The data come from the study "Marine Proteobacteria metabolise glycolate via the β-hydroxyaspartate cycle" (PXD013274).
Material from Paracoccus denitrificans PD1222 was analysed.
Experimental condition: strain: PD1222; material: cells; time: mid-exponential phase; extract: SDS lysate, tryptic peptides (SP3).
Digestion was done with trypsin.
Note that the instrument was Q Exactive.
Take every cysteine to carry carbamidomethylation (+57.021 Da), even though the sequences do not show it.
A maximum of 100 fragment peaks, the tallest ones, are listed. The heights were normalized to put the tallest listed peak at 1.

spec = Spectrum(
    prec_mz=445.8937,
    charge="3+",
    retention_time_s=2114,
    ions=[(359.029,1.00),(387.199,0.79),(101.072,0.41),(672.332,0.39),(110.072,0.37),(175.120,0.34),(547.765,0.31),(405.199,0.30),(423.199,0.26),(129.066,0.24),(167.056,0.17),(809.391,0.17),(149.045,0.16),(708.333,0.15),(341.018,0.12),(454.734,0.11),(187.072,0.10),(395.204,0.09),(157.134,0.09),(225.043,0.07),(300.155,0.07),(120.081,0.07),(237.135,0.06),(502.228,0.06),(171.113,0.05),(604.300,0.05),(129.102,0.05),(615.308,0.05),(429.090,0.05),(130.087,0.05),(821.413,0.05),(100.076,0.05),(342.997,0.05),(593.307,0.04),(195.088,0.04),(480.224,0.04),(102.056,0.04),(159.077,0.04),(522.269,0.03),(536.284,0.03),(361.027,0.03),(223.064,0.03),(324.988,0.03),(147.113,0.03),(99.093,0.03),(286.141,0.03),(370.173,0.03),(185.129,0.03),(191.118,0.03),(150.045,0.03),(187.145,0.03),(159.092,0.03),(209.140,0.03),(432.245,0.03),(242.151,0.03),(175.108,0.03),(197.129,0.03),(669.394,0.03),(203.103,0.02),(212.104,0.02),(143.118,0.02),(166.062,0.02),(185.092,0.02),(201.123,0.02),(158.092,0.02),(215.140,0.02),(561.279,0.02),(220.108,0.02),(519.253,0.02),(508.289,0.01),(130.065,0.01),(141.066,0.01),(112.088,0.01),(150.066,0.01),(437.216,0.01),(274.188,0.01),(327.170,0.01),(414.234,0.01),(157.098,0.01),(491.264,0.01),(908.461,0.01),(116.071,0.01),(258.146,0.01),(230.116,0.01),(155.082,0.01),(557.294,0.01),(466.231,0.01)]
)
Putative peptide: GAIGEVHGLDPDR
Confidence: 99%
Other possibilities: none found
Modified residues: none
Calculated mass: 1334.6579 Da
Intensity explained: 61%
Backbone bonds with an ion: 10 of 12
Measured neutral mass: 1334.659 Da
Peak labels: y(1) 175.120, y(3) 387.199, y(4) 502.228, y(5) 615.308, y(6) 672.332, y(7) 809.391, y(7)++ 405.199, y(8) 908.461, y(8)++ 454.734, y(9)++ 519.253, y(10)++ 547.765, y(11)++ 604.300, b(2) 129.066, b(3) 242.151, y(1)-NH3 158.092, y(3)-NH3 370.173, b(10)-H2O++ 466.231, a(2) 101.072, IG-CO internal 143.118, AI-CO internal 157.134, GE-CO internal 159.077, IG internal 171.113, AI internal 185.129, GE internal 187.072, HG internal 195.088, VH-CO internal 209.140, VH internal 237.135, GEV internal 286.141, IGE internal 300.155, GEVH internal 423.199, imm E 102.056, imm H 110.072, imm R-NH3 112.088